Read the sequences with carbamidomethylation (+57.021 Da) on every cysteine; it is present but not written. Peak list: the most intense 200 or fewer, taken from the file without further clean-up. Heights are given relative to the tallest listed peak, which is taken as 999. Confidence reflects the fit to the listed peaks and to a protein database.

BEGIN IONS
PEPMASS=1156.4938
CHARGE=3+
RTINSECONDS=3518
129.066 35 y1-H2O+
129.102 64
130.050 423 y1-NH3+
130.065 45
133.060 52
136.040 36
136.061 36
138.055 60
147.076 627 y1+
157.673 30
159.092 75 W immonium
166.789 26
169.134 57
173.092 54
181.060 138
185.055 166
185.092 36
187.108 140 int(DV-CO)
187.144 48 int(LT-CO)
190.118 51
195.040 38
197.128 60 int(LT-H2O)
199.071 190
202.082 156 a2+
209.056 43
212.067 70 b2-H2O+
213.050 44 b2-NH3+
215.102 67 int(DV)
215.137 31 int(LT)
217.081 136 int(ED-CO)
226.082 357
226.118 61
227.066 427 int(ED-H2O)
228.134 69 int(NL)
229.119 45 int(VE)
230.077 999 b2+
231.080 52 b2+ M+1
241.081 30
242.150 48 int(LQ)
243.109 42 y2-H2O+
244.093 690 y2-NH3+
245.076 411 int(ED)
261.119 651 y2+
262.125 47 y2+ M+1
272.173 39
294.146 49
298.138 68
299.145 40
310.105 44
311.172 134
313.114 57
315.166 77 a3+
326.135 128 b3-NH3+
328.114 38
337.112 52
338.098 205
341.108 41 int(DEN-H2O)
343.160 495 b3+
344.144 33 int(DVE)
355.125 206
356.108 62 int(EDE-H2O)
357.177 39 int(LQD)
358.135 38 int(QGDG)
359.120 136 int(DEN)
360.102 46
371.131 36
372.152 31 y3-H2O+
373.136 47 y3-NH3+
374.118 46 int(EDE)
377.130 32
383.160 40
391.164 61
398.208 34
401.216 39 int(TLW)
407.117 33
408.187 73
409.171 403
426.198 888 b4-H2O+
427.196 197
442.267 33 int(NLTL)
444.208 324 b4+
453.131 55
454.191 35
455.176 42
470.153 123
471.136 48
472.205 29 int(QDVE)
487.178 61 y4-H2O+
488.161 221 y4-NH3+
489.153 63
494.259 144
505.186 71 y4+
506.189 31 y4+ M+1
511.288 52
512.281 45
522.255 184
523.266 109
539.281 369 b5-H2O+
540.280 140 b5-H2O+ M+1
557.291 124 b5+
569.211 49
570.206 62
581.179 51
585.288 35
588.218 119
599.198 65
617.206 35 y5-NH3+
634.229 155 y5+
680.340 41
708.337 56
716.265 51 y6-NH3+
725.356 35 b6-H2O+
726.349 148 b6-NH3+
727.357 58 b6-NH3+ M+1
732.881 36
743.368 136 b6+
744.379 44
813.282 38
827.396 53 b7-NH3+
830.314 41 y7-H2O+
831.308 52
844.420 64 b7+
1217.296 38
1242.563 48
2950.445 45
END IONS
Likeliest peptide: DNLTLWTSDM(ox)QGDGEEQNKEALQDVEDENQ
ID confidence: strong
Calculated monoisotopic mass: 3466.4590 Da | Precursor error: +0.2 ppm | Intensity explained: 65% | Source protein: 14-3-3 protein epsilon (Ywhae, P62259) | Neutral mass: 3466.460 Da | Stretches of unproven order: D1-N2, S8-V25, D27-E28

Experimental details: The analysed material came from Mus musculus. Experimental condition: material: CD11b+ myeloid bone marrow cells; genotype: Ptpn11 D61G heterozygous; time: 2 h; medium: serum-free medium; extract: TiO2-enriched phosphopeptides. Cleavage enzyme: trypsin. MS/MS acquired on Q Exactive.